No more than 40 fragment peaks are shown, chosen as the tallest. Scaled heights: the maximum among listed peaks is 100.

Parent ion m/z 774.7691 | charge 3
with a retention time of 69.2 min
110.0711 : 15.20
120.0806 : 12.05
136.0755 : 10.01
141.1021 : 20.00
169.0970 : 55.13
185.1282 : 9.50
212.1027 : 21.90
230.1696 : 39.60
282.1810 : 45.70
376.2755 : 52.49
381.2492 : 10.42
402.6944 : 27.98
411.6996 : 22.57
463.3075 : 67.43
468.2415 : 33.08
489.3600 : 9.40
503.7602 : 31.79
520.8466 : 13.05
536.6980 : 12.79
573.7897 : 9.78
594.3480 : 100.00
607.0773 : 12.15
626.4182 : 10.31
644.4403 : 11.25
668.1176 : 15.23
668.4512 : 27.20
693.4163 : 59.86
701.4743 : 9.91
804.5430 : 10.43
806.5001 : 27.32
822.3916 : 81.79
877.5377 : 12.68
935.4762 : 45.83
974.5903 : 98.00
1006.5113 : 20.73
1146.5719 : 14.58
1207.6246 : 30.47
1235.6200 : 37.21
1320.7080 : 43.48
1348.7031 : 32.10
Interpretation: RYAIC(cam)SALAASALPALVMSK(tmt), 99%
Theoretical neutral mass: 2321.2802 Da
Precursor error: +2.3 ppm
Share of listed intensity explained: 85%
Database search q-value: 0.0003
Taxon: Mus musculus
Precursor neutral mass: 2321.285 Da
Fragment matches:
110.0711 : 15.20 "n/a"
120.0806 : 12.05 "n/a"
136.0755 : 10.01 "imm. Y"
141.1021 : 20.00 "internal-PA-CO"
169.0970 : 55.13 "internal-PA"
185.1282 : 9.50 "internal-AI"
212.1027 : 21.90 "n/a"
230.1696 : 39.60 "intact tag"
282.1810 : 45.70 "internal-ALP"
376.2755 : 52.49 "y1"
381.2492 : 10.42 "internal-PALV"
402.6944 : 27.98 "b7-H2O 2+"
411.6996 : 22.57 "b7 2+"
463.3075 : 67.43 "y2"
468.2415 : 33.08 "b8 2+"
489.3600 : 9.40 "n/a"
503.7602 : 31.79 "b9 2+"
520.8466 : 13.05 "n/a"
536.6980 : 12.79 "n/a"
573.7897 : 9.78 "b11-H2O 2+"
594.3480 : 100.00 "y3"
607.0773 : 12.15 "n/a"
626.4182 : 10.31 "n/a"
644.4403 : 11.25 "n/a"
668.1176 : 15.23 "n/a"
668.4512 : 27.20 "n/a"
693.4163 : 59.86 "y4"
701.4743 : 9.91 "n/a"
804.5430 : 10.43 "n/a"
806.5001 : 27.32 "y5"
822.3916 : 81.79 "b7"
877.5377 : 12.68 "y6"
935.4762 : 45.83 "b8"
974.5903 : 98.00 "y7"
1006.5113 : 20.73 "b9"
1146.5719 : 14.58 "b11-H2O"
1207.6246 : 30.47 "a12"
1235.6200 : 37.21 "b12"
1320.7080 : 43.48 "a13"
1348.7031 : 32.10 "b13"

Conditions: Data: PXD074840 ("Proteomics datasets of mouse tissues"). This sample is of Mus musculus origin. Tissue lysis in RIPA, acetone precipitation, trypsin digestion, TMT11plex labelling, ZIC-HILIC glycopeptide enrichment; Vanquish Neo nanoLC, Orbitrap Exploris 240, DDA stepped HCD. Experimental condition: strain: C57BL/6N; sex: male and female mixed in TMT set. Protease for the digest: trypsin. How were the spectra acquired? On Orbitrap Exploris 240, using HCD.